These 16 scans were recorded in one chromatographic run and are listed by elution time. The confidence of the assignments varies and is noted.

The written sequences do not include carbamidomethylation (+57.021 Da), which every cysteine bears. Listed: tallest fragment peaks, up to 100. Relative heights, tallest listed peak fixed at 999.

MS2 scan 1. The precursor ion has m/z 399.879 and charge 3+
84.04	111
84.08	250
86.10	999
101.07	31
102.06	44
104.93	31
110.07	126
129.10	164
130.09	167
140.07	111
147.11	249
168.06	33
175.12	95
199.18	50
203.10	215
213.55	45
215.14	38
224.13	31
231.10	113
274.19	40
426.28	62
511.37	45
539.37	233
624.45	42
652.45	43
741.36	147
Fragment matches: 175.12: y1 +R | 274.19: y2 +V | 741.36: y6 | 231.10: b2 +TE | 203.10: a2 | 84.04: imm. E-H2O | 86.10: imm. L/I | 101.07: imm. Q | 102.06: imm. E | 110.07: imm. H
Shortlist:
#1 TEILSDQHVR, 0.90
Monoisotopic mass: 1196.6149 Da
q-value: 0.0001

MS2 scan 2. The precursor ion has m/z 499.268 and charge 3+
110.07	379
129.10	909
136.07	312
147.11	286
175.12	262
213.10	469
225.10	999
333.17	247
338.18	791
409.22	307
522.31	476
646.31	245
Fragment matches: 147.11: y1 +K | 333.17: y3 +GE | 646.31: y6 +NAQ | 225.10: b2 +SH | 338.18: b3 +L | 409.22: b4 +A | 522.31: b5 +L | 129.10: y1-H2O | 110.07: imm. H
Shortlist:
#1 SHLALVGTANAQGEK, 0.99
Monoisotopic mass: 1494.7791 Da
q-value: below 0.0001

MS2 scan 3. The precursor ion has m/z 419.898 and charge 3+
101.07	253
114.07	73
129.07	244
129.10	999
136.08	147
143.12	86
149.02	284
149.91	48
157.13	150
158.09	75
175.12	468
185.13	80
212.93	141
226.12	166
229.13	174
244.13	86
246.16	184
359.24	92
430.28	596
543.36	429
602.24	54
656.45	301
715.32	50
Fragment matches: 175.12: y1 +R | 246.16: y2 +A | 359.24: y3 +I | 430.28: y4 +A | 543.36: y5 +I | 656.45: y6 +I | 129.07: b2 +AG | 602.24: b6 | 715.32: b7 +I | 158.09: y1-NH3 | 229.13: y2-NH3 | 101.07: a2 | 157.13: int IA-CO | 185.13: int IA | 244.13: int DK
Shortlist:
#1 AGDDDKIIAIAR, 0.99
Monoisotopic mass: 1256.6725 Da
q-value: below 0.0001

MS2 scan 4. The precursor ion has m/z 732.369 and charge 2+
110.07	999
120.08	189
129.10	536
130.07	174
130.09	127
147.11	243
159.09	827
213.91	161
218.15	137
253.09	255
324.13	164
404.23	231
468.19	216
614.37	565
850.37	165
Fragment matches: 147.11: y1 +K | 218.15: y2 +A | 404.23: y3 +W | 614.37: y5 +PI | 468.19: b4 | 850.37: b8 | 129.10: y1-H2O | 130.09: y1-NH3 | 253.09: int HD | 324.13: int HDA | 110.07: imm. H | 159.09: imm. W
Shortlist:
#1 SQHDAPDVPIWAK, 0.90
Monoisotopic mass: 1462.7205 Da
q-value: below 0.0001

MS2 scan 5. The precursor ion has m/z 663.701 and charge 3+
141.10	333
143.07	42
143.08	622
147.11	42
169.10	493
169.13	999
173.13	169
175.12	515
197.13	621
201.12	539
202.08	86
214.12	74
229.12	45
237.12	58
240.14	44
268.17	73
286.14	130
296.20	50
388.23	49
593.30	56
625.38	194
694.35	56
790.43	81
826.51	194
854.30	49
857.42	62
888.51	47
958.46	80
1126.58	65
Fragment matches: 175.12: y1 +R | 625.38: y5 | 790.43: y14++ | 143.08: b2 +AA | 214.12: b3 +A | 240.14: int AAP | 268.17: int APV | 286.14: int VGE | 296.20: int PVV
Shortlist:
#1 AAAPVVGEVVAERDVHLTR, 0.90
Monoisotopic mass: 1988.0803 Da
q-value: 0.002
Likely also present: SNPATYTGVFDR, charge 2, m/z 664.32; its peaks: 202.08: b2 | 593.30: y5 | 694.35: y6 | 857.42: y7 | 958.46: y8

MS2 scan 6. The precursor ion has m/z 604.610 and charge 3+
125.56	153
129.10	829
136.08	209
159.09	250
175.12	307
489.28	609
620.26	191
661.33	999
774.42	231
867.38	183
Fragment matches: 175.12: y1 +R | 489.28: y4 +LNS | 661.33: y6 +GD | 774.42: y7 +I | 620.26: b5 | 136.08: imm. Y
Shortlist:
#1 TPEEYM[Oxidation]GDVIGDLNSR, 0.90
Monoisotopic mass: 1810.8043 Da
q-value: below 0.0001

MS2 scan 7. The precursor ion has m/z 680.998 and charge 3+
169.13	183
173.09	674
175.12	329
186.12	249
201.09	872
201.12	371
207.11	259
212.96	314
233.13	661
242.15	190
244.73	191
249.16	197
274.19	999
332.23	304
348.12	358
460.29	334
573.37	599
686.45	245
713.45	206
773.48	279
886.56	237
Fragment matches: 332.23: y3 +GKK | 460.29: y4 +Q | 573.37: y5 +I | 686.45: y6 +I | 773.48: y7 +S | 886.56: y8 +L | 201.09: b2 +AE | 348.12: b3 +M[Oxidation] | 173.09: a2 | 186.12: int GK | 201.12: int LS | 242.15: int IQ
Shortlist:
#1 AEM[Oxidation]LYDDDADLSIIQGKK, 0.90
Monoisotopic mass: 2039.9721 Da
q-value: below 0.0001

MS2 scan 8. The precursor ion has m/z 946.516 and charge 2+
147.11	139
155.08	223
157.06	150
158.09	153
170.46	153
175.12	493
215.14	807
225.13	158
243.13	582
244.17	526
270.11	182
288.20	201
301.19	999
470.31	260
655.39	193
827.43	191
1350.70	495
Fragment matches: 147.11: y1 +K | 244.17: y2 +P | 301.19: y3 +G | 1350.70: b14
Shortlist:
#1 AADDAGRPVAVLVDLQGPK, 0.60

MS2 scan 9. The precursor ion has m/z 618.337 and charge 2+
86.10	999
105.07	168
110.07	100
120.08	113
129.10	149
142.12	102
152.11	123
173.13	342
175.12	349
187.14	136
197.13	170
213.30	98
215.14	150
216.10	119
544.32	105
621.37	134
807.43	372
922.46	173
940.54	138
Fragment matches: 175.12: y1 +R | 621.37: y5 | 807.43: y7 +GE | 922.46: y8 +D | 215.14: b2 +LT | 197.13: b2-H2O | 187.14: a2 | 86.10: imm. L/I
Shortlist:
#1 LTVDGELIGYR, 0.99
Monoisotopic mass: 1234.6558 Da
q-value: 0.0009

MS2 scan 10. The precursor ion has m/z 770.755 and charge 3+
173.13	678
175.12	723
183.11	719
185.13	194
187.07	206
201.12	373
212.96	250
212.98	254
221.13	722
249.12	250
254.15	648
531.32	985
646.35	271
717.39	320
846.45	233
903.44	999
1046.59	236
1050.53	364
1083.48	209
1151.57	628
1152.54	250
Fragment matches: 175.12: y1 +R | 531.32: y5 | 646.35: y6 +D | 717.39: y7 +A | 903.44: y9 +GE | 1050.53: y10 +F | 1151.57: y11 +T | 201.12: b2 +VT | 1046.59: b10 | 183.11: b2-H2O | 254.15: b3-H2O | 173.13: a2 | 185.13: int AL | 187.07: int GE | 221.13: int TF-CO | 249.12: int TF
Shortlist:
#1 VTALLTHPNVITFGEADAATLR, 0.90
Monoisotopic mass: 2309.2379 Da
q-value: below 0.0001

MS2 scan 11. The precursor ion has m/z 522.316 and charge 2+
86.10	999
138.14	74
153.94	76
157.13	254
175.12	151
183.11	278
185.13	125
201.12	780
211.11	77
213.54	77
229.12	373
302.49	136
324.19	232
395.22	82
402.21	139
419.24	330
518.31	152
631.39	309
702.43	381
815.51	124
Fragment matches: 175.12: y1 +R | 419.24: y3 +PF | 518.31: y4 +V | 631.39: y5 +L | 702.43: y6 +A | 815.51: y7 +L | 229.12: b2 +EV | 402.21: y3-NH3 | 211.11: b2-H2O | 324.19: b3-H2O | 395.22: b4-H2O | 201.12: a2 | 157.13: int LA-CO | 185.13: int LA | 86.10: imm. L/I
Shortlist:
#1 EVLALVPFR, 0.99
Monoisotopic mass: 1042.6175 Da
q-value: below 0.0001

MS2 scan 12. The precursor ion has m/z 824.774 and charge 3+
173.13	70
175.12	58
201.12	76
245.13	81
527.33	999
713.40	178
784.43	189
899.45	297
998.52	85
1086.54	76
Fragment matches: 175.12: y1 +R | 527.33: y5 | 713.40: y7 +AD | 784.43: y8 +A | 899.45: y9 +D | 998.52: y10 +V | 173.13: int LS-CO | 201.12: int LS | 245.13: int PF
Shortlist:
#1 KKPFETLSLDDLSVDAADPLAAR, 0.90
Monoisotopic mass: 2471.2908 Da
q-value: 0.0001

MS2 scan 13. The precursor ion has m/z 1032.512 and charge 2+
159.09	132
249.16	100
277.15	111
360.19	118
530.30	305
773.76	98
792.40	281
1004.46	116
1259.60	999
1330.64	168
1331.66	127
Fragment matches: 530.30: y4 | 792.40: y6 +FD | 1259.60: y11 | 1330.64: y12 +A | 277.15: b2 +LY | 360.19: b3-H2O | 249.16: a2 | 159.09: imm. W
Shortlist:
#1 LYTLGWAPGTPDFDQVQR, 0.90
Monoisotopic mass: 2063.0112 Da
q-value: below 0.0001

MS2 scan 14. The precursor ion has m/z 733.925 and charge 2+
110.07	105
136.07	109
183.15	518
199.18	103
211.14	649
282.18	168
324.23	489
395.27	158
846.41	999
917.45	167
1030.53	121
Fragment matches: 846.41: y8 | 917.45: y9 +A | 1030.53: y10 +L | 324.23: b3 +ILP | 199.18: a2 | 183.15: int LP-CO | 211.14: int LP | 282.18: int LAP | 395.27: int PLLA
Shortlist:
#1 ILPLLAPMSEVAGR, 0.85
Monoisotopic mass: 1465.8327 Da
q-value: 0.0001

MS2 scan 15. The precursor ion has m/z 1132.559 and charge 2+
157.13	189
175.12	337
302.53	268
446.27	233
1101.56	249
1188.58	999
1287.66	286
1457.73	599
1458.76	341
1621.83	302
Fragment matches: 175.12: y1 +R | 446.27: y4 +SLA | 1101.56: y9 | 1188.58: y10 +S | 1287.66: y11 +V | 157.13: a2
Shortlist:
#1 LANDTEYGLVSYVYTESLAR, 0.90
Monoisotopic mass: 2263.1008 Da
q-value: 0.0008

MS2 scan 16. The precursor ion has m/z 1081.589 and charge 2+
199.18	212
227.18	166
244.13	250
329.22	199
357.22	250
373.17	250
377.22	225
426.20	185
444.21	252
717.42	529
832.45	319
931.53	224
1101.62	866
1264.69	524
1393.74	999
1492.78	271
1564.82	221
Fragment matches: 377.22: y3 +TTR | 717.42: y6 +QVL | 832.45: y7 +D | 931.53: y8 +V | 1101.62: y10 +GL | 1264.69: y11 +Y | 1393.74: y12 +E | 1492.78: y13 +V | 227.18: b2 +IL | 199.18: a2 | 244.13: int SGV | 357.22: int LSGV
Shortlist:
#1 ILSGVEAVEYGLVDQVLTTR, 0.90
Monoisotopic mass: 2161.1630 Da
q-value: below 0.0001

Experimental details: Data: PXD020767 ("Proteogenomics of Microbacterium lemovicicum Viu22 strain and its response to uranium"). The sample comes from Microbacterium sp. LEw-1055. Sample details: strain: Viu22. Peptides were generated by digestion with trypsin. Measurements were performed with Q Exactive HF as the instrument.